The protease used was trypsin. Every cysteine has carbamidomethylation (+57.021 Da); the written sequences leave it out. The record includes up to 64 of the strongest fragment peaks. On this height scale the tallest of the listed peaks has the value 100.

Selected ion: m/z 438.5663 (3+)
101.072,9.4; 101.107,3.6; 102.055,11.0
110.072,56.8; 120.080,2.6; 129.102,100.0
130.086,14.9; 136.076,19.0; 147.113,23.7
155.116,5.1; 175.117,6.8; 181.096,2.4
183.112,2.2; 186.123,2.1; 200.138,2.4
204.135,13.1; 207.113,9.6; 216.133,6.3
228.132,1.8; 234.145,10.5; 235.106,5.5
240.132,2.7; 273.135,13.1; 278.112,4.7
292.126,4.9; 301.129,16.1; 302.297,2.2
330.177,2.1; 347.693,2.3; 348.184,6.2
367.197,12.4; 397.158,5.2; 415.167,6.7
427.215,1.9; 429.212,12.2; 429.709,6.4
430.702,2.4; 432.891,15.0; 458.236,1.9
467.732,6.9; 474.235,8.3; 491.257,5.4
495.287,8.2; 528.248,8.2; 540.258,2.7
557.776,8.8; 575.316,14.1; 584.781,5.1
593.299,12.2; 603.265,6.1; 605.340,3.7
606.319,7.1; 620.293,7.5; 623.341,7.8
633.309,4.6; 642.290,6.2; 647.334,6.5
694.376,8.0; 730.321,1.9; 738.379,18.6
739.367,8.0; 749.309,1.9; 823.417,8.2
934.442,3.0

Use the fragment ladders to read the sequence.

Precursor: m/z 438.5663; charge: 3+; neutral mass: 1312.677 Da.

y series, C-terminal residue first, counted from water plus a proton (19.018):
y1 147.113: +128.095 = K
y2 204.135: +57.022 = G
y3 367.197: +163.062 = Y
y4 495.287: +128.090 = K
y5 623.341: +128.054 = Q
y6 694.376: +71.035 = A
y7 823.417: +129.041 = E
Subtracting the last y ion from MH+: 490.27 = a stretch that the mass alone does not identify

b ions, from the N-terminus, starting at a proton (1.007):
b2 200.138: +199.131 = a gap that could be A + K
b4 491.257: +291.119 = a gap that could be Q + Y
b5 620.293: +129.036 = E

These steps get as far as [gap 199.131][gap 291.119]EAQKYGK, leaving the gaps open.

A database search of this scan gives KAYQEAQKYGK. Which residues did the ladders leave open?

199.131 = KA (calculated 199.132)
291.119 = YQ (calculated 291.122)
Its calculated mass is 1312.678 Da, and the precursor gives 1312.677.

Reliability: 99%
Labelled peaks: a1 (101.107); imm E (102.055); y1-H2O (129.102); y1-NH3 (130.086); imm Y (136.076); y1 (147.113); b2-NH3 (183.112); y2-H2O (186.123); b2 (200.138); y2 (204.135); y6 2+ (347.693); y3 (367.197); precursor-NH3 3+ (432.891); y8-NH3 2+ (467.732); b4-NH3 (474.235); b4 (491.257); y4 (495.287); y9 2+ (557.776); y10-NH3 2+ (584.781); y10 2+ (593.299); b5-NH3 (603.265); y5-NH3 (606.319); b5 (620.293); y5 (623.341); y6 (694.376); y7 (823.417); y8-NH3 (934.442)
Probable second peptide in the scan: HYNINSK (2+), giving b2 (301.129); y3 (348.184); b3 (415.167); b4 (528.248); b5 (642.290)